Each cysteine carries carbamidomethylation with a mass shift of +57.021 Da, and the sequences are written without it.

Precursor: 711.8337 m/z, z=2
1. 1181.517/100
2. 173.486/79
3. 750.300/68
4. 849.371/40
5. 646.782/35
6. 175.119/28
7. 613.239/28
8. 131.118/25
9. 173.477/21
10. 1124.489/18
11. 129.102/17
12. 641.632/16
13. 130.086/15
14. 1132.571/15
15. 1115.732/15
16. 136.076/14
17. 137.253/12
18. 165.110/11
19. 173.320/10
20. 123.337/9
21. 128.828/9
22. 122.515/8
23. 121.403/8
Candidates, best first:
* IQGFQVHYCDR (confidence 0.99)
Elemental formula: C62H91N19O18S; Monoisotopic mass: 1421.6510 Da; Intensity explained: 55%; Species: Homo sapiens; Observed mass: 1421.653 Da; Order not fixed by the main ion series: I1-Q2, F4-Q5, Y8-D10
Ion assignments: 136.076: imm(Y), 175.119: y1, 613.239: y4, 646.782: y10-NH3++, 750.300: y5, 849.371: y6, 1124.489: y8, 1181.517: y9

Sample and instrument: This sample is of Homo sapiens origin. The study asks how the antiviral kinase PKR changes host glucose metabolism, and proposes that it phosphorylates and inhibits ribose 5-phosphate isomerase A (RPIA). In this proteomics part, split-Venus-tagged RPIA was co-expressed in PKR-suppressed HEK293 cells with either wild-type PKR or kinase-dead PKR (K296R). Complexes were captured by GFP-Trap to map phosphorylated residues. The sample: strain: HEK293 (PKR suppressed); material: cells; time: 48 h after transfection; extract: GFP-Trap pull-down, tryptic digest. For digestion, trypsin was used. MS/MS acquired on Orbitrap Fusion.